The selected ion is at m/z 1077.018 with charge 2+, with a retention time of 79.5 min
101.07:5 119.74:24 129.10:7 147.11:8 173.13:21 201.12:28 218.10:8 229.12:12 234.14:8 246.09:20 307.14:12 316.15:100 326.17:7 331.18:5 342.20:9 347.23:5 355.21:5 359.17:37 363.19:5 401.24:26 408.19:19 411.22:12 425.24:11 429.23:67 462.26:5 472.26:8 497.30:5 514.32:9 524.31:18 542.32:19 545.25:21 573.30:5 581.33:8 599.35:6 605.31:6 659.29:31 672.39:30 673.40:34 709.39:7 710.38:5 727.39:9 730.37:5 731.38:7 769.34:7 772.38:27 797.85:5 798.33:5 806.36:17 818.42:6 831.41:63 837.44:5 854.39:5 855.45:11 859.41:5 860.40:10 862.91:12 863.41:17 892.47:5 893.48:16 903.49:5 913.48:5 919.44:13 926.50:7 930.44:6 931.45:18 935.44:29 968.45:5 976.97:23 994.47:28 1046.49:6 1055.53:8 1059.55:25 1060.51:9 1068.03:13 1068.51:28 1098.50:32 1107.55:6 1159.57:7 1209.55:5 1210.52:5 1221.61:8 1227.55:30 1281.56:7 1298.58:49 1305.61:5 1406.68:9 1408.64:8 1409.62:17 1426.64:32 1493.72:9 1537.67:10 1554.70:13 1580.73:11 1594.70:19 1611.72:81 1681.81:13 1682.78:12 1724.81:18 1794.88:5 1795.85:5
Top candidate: TVDLLGQQAEYYLNHTC[+57.0215]K
Estimated probability: 99%
Modifications: carbamidomethylation on C17; Chemical formula: C94H145N25O31S; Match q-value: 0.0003; Measured neutral mass: 2152.021 Da; Order taken from the database: T1-V2
Fragment ions:
ion	m/z
y1	147.11
y2	307.14
y3	408.19
y4	545.25
y5	659.29
y6	772.38
y7	935.44
y8	1098.50
y9	1227.55
y10	1298.58
y11	1426.64
y12	1554.70
y13	1611.72
y13 2+	806.36
y14	1724.81
y14 2+	862.91
y15 2+	919.44
y16 2+	976.97
b2	201.12
b3	316.15
b4	429.23
b5	542.32
b7	727.39
b8	855.45
b9	926.50
b10	1055.53
y1-H2O	129.10
y9-H2O	1209.55
y9-NH3	1210.52
y10-NH3	1281.56
y11-H2O	1408.64
y11-NH3	1409.62
y12-NH3	1537.67
y12-NH3 2+	769.34
y13-NH3	1594.70
y13-NH3 2+	797.85
y14-NH3 2+	854.39
y16-NH3 2+	968.45
b4-H2O	411.22
b5-H2O	524.31
b6-H2O	581.33
b7-H2O	709.39
b7-NH3	710.38
b8-H2O	837.44
a2	173.13
a4	401.24
a5	514.32
precursor-NH3 2+	1068.51
internal DL	229.12
internal DLL	342.20
immonium Q	101.07
y14 2+ isotope	863.41

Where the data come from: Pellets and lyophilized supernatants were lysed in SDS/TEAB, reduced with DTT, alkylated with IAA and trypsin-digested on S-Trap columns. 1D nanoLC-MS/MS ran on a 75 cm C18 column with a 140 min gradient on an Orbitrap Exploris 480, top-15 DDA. Protease for the digest: trypsin. How were the spectra acquired? On Orbitrap Exploris 480, using HCD.